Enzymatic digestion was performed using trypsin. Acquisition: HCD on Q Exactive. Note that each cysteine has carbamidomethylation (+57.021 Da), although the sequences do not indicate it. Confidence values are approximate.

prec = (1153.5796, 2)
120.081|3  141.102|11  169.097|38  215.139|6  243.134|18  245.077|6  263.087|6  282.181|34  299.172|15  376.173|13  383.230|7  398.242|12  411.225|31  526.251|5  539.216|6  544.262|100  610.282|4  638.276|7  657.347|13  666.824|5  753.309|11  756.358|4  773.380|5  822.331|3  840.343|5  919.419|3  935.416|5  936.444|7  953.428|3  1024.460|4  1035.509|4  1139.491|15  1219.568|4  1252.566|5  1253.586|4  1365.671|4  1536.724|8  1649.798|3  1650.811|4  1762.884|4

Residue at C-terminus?
Aspartate [D].

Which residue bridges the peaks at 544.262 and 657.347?
The spacing of 113.085 matches leucine or isoleucine (L/I), whose residue mass is 113.084.

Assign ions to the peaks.
y2 +ED 263.087
y3 +L 376.173
y5 +PA 544.262
y6 +L 657.347
b3 +QGL 299.172
b4 +V 398.242
b7 +PDY 773.380
b8 +Y 936.444
b9 +V 1035.509
b14 1536.724
b15 +L 1649.798
b16 +L 1762.884
y2-H2O 245.077
y5-H2O 526.251
b7-NH3 756.358
b8-NH3 919.419
b11-H2O 1219.568
internal PA-CO 141.102
internal PA 169.097
internal LE-CO 215.139
internal LE 243.134
internal LPA 282.181
internal PALE 411.225
internal PDYY 539.216
internal PDYYVD 753.309
b15 isotope 1650.811

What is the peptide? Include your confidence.
#1 QGLVPDYYVDSIADLLPALED (high)

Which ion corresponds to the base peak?
It is y5 at m/z 544.262: the last 5 residues (PALED), charge 1+.

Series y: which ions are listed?
y2, y3, y5 and y6.

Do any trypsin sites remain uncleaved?
None present.